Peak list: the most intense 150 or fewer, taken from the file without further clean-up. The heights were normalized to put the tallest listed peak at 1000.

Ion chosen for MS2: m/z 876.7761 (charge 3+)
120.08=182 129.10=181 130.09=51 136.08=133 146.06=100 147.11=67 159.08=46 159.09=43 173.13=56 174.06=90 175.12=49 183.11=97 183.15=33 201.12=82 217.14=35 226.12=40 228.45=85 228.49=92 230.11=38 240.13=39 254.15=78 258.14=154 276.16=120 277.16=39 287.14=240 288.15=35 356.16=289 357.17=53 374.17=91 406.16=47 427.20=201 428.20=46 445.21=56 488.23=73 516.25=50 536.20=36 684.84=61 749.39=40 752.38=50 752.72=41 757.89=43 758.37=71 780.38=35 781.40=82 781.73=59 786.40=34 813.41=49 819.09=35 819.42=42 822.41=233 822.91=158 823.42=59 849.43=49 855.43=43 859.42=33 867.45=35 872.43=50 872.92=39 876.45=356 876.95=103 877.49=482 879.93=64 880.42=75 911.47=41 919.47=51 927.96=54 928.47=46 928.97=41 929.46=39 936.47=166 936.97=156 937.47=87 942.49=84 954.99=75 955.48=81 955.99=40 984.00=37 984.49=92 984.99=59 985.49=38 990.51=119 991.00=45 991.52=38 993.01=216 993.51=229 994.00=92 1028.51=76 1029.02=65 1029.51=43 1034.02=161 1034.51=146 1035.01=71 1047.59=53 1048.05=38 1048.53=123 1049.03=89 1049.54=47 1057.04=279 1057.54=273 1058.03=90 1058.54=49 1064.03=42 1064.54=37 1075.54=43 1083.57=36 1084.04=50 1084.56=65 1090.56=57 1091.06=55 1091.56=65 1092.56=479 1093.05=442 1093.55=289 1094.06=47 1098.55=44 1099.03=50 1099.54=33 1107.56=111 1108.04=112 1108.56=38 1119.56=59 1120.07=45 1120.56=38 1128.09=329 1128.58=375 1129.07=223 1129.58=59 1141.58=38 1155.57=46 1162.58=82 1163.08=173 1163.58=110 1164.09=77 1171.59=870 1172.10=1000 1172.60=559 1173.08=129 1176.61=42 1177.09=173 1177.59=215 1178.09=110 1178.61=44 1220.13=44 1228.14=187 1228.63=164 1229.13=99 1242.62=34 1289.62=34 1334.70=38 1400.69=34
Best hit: [Acetyl]-MISAAQLLDELMGRDRNLAPDEK [near certain]
Molecular formula: C110H186N32O38S2 | Monoisotopic mass: 2627.3047 Da | Precursor error: +0.7 ppm | Matched intensity: 63% | Backbone bonds with an ion: 16 of 22 | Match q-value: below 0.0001 | Observed mass: 2627.306 Da
Explained peaks: 1172.10 [y_21++ 13C] | 1171.59 [y_21++] | 1172.60 [y_21++ 13C2] | 1092.56 [y_19++] | 1093.05 [y_19++ 13C] | 1128.09 [y_20++] | 356.16 [b_3-H2O] | 1093.55 [y_19++ 13C2] | 1057.04 [y_18++] | 287.14 [b_2] | 822.41 [y_14++] | 993.51 [y_17++ 13C] | 993.01 [y_17++] | 1177.59 [b_21++ 13C] | 427.20 [b_4-H2O] | 1228.14 [y_22++] | 129.10 [y_1-H2O] | 1163.08 [y_21-NH3++] | 1177.09 [b_21++] | 936.47 [y_16++] | 1228.63 [y_22++ 13C] | 822.91 [y_14++ 13C] | 936.97 [y_16++ 13C] | 258.14 [y_2-H2O] | 1048.53 [y_18-NH3++] | 276.16 [y_2] | 1163.58 [y_21-NH3++ 13C] | 1178.09 [b_21++ 13C2] | 146.06 [a_1] | 1229.13 [y_22++ 13C2] | 183.11 [IS-H2O internal] | 984.49 [y_17-NH3++] | 374.17 [b_3] | 174.06 [b_1] | 1049.03 [y_18-NH3++ 13C] | 937.47 [y_16++ 13C2] | 942.49 [y_8] | 1162.58 [y_21-H2O++] | 201.12 [IS internal] | 1164.09 [y_21-NH3++ 13C2] | 880.42 [y_15++ 13C] | 488.23 [y_4] | 147.11 [y_1] | 879.93 [y_15++] | 823.42 [y_14++ 13C2] | 1119.56 [b_20++] | 984.99 [y_17-NH3++ 13C] | 445.21 [b_4] | 173.13 [IS-CO internal] | 357.17 [b_3-H2O 13C] | 130.09 [y_1-NH3] | 752.38 [y_20+++] | 516.25 [b_5] | 1084.04 [y_19-NH3++] | 813.41 [y_14-H2O++] | 1049.54 [y_18-NH3++ 13C2] | 1094.06 [y_19++ 13C3] | 159.08 [SA internal] | 428.20 [b_4-H2O 13C] | 1120.07 [b_20++ 13C] | 757.89 [y_13++] | 819.42 [y_22+++ 13C] | 752.72 [y_20+++ 13C] | 277.16 [y_2 13C] | 985.49 [y_17-NH3++ 13C2] | 1120.56 [b_20++ 13C2] | 230.11 [SAA internal] | 984.00 [y_17-H2O++] | 288.15 [b_2 13C] | 819.09 [y_22+++] | 786.40 [y_7]

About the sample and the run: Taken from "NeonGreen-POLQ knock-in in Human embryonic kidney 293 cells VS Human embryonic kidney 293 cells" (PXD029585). The sample under study is from Homo sapiens. Recorded for this sample: strain: HEK-293T; material: nuclear extract; extract: mNeonGreen-Trap immunoprecipitation. The proteins were cleaved with trypsin. Data were collected with HCD fragmentation on Orbitrap Exploris 480.